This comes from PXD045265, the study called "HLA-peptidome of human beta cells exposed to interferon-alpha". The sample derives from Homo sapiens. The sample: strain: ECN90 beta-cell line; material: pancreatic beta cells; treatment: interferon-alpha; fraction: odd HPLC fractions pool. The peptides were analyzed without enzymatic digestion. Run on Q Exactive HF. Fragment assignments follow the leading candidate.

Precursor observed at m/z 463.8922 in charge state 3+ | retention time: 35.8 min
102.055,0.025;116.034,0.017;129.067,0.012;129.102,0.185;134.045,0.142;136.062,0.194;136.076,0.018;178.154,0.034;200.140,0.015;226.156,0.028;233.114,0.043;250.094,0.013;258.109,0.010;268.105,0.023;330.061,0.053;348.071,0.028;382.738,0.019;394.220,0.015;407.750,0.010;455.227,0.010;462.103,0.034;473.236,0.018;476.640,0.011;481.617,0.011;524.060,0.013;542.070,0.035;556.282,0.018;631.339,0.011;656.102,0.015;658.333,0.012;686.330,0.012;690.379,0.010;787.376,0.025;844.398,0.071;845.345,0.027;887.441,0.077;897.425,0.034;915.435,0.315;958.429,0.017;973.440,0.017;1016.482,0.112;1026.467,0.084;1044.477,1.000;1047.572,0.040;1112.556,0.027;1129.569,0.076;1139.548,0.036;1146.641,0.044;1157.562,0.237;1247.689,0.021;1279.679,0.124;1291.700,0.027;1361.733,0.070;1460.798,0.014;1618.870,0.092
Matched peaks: 102.055: E immonium, 116.034: y1-H2O, 129.067: GA internal, 134.045: y1, 136.076: Y immonium, 200.140: b2, 233.114: y2, 258.109: EGA internal, 394.220: b4, 658.333: b6, 787.376: b7, 844.398: b8, 887.441: a9, 897.425: b9-H2O, 915.435: b9, 1016.482: a10, 1026.467: b10-H2O, 1044.477: b10, 1129.569: a11, 1139.548: b11-H2O, 1157.562: b11
Likeliest peptide: AKGHYTEGAELVD - confident, 98%
Mass error: -1.8 ppm
Matched intensity: 65%
Neutral mass: 1388.655 Da
Stretches of unproven order: A1-K2, G3-H4, Y5-T6